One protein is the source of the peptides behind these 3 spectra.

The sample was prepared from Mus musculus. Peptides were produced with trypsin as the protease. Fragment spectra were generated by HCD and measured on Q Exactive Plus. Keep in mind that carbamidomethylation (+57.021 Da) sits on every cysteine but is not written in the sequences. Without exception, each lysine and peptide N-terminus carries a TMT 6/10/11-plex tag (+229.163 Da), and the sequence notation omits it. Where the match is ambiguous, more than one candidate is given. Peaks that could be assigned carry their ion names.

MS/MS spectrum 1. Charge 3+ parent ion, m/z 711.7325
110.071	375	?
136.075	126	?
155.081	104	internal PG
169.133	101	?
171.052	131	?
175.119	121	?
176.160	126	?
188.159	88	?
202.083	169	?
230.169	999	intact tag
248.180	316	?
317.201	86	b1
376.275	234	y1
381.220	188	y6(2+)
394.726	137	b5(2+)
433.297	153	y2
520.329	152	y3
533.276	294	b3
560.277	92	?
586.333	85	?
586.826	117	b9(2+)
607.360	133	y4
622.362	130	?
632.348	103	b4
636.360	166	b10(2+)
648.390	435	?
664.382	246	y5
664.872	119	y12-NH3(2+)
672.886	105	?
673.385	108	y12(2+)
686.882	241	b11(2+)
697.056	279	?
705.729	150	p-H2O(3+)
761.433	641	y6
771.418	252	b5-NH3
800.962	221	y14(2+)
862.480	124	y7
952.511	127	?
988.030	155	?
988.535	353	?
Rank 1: SSQ[+0.9840]VRPVSTVTPGSSGK
Chance of being right: 98%

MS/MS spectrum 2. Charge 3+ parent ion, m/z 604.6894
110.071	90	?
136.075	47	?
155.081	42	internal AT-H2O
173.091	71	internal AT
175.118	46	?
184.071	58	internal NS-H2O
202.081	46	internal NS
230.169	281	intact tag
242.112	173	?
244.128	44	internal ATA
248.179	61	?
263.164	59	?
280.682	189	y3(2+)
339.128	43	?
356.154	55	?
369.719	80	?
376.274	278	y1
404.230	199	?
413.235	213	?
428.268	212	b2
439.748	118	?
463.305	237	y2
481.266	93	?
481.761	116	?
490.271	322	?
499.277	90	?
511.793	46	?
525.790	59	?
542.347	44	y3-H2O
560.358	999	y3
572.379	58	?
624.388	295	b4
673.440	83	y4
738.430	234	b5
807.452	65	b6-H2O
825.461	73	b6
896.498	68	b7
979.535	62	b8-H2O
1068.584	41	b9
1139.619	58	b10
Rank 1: PTPVNSATAALPSK
Chance of being right: 99%

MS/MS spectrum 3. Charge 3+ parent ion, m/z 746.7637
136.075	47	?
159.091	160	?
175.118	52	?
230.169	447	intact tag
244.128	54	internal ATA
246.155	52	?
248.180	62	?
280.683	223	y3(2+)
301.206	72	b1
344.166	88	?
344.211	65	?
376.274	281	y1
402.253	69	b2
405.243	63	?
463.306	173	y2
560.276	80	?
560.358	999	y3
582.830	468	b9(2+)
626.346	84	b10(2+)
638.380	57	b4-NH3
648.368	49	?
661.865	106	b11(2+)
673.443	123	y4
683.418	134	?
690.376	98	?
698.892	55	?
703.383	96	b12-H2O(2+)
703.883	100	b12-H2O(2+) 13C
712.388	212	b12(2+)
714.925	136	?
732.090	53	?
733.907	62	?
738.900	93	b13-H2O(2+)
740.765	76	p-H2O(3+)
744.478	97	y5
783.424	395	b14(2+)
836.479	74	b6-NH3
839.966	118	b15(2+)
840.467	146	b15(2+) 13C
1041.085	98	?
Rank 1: ATPRPTPVN[+0.9840]SATAALPSK
Chance of being right: 90%

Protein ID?
Treacle protein (Tcof1, O08784).

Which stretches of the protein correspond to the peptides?
ATPRPTPVNSATAALPSK (103-120), PTPVNSATAALPSK (107-120), SSQVRPVSTVTPGSSGK (443-459).

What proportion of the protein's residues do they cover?
35 of 1320 residues; coverage 3%.